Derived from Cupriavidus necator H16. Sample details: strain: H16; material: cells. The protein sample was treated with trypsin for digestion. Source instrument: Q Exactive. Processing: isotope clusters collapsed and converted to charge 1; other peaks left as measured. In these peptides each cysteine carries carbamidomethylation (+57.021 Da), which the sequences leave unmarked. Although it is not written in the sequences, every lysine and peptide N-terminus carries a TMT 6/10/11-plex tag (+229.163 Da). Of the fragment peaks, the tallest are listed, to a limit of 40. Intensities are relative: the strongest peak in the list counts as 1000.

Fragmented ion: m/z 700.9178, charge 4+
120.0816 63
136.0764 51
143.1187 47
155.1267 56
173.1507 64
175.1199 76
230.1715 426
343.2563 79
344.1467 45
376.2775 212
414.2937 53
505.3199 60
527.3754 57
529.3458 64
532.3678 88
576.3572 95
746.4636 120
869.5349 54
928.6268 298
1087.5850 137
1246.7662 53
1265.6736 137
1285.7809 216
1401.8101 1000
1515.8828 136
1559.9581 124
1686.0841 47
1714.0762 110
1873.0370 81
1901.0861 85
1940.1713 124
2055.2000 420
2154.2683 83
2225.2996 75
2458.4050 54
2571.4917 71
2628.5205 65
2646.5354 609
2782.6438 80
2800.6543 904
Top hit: IKLDELDAKPEDVAAEK, very high
Precursor mass error: +0.6 ppm
Matched intensity: 56%
Bonds covered: 10 of 16
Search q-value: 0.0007
Species: Cupriavidus necator
Order not fixed by the main ion series: K2-D4, E5-D7, A8-K9, P10-E11
Identified fragments:
- 230.1715: whole tag
- 343.2563: b(1)
- 344.1467: int. EDV
- 376.2775: y(1)
- 505.3199: y(2)
- 576.3572: y(3)
- 746.4636: y(5)
- 928.6268: b(4)
- 1087.5850: y(8)
- 1285.7809: b(7)
- 1515.8828: y(10)
- 1686.0841: a(9)
- 1714.0762: b(9)
- 1873.0370: y(13)
- 1940.1713: b(11)
- 2055.2000: b(12)
- 2154.2683: b(13)
- 2225.2996: b(14)
- 2458.4050: y(16)
- 2800.6543: p